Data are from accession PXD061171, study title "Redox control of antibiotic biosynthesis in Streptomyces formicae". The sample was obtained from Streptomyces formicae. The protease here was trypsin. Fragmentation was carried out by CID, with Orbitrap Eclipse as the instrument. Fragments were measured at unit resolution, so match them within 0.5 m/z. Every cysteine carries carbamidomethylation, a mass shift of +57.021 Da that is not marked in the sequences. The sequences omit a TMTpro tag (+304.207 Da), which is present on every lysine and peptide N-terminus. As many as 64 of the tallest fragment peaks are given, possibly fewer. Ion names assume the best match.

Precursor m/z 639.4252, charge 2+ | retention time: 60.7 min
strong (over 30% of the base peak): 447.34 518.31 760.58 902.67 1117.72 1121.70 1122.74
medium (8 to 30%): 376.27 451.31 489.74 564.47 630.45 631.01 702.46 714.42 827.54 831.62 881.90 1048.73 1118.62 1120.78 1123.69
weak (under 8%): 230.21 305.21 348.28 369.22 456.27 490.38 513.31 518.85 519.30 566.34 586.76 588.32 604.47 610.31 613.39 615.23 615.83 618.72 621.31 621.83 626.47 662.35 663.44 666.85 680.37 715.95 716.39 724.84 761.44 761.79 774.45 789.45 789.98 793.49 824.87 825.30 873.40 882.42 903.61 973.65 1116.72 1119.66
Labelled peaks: a_1 = 348.28, b_1 = 376.27, b_2 = 447.34, y_1 = 451.31, a_3 = 490.38, b_3 = 518.31, y_2 = 564.47, parent-H2O++ = 630.45, y_3 = 663.44, b_5 = 714.42, y_4 = 760.58, y_4 iso1 = 761.44, b_6 = 827.54, y_5 = 831.62, y_6 = 902.67, y_6 iso1 = 903.61
Rank 1: AAAPVLK
Confidence in the match: almost certain, 98%
Precursor error: -0.4 ppm
Matched intensity: 51%
Protein match: Large membrane protein (KY5_2145, A0A291Q6P5)
Taxon: Streptomyces formicae